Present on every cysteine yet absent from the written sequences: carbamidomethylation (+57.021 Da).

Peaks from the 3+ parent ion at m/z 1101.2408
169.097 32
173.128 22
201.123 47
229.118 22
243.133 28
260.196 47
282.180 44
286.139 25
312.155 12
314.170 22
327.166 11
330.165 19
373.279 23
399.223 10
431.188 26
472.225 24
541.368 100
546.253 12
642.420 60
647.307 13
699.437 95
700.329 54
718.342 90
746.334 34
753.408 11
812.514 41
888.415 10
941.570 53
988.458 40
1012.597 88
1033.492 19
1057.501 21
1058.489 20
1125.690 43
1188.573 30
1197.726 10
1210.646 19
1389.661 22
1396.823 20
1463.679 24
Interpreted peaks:
260.20 y2 +LK
373.28 y3 +I
541.37 y5 +PA
642.42 y6 +T
699.44 y7 +G
812.51 y8 +I
941.57 y9 +E
1012.60 y10 +A
1125.69 y11 +I
1396.82 y14 +EAA
229.12 b2 +DL
286.14 b3 +G
399.22 b4 +L
546.25 b5 +M[Oxidation]
647.31 b6 +T
718.34 b7 +A
1033.49 b10 +PFA
1463.68 b14
700.33 b7-H2O
201.12 a2
169.10 int(AP)
243.13 int(LE)
282.18 int(PAI)
312.16 int(TDL-H2O)
314.17 int(LEA)
327.17 int(GTPA)
330.17 int(TDL)
431.19 int(PFAD)
Ranking:
  DLGLM[Oxidation]TAPFADVTDLESLEAAIAEIGTPAILK | 99%
Modifications: oxidation on M5; Chemical formula: C147H241N33O50S; Bonds covered: 18 of 31; Source protein: N5-carboxyaminoimidazole ribonucleotide synthase (purK, Q5LV10); Order not shown by the fragments: D1-L2, P8-A10, D11-D14, L15-L18, E19-A21, P28-A29, L31-K32

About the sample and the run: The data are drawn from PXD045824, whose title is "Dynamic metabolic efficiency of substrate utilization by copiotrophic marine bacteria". Organisms in this study: Alteromonas macleodii and Ruegeria pomeroyi DSS-3. Sample conditions: strain: DSS-3; material: cells; medium: glucose + acetate. enzyme=trypsin. Instrument of acquisition: Orbitrap Fusion.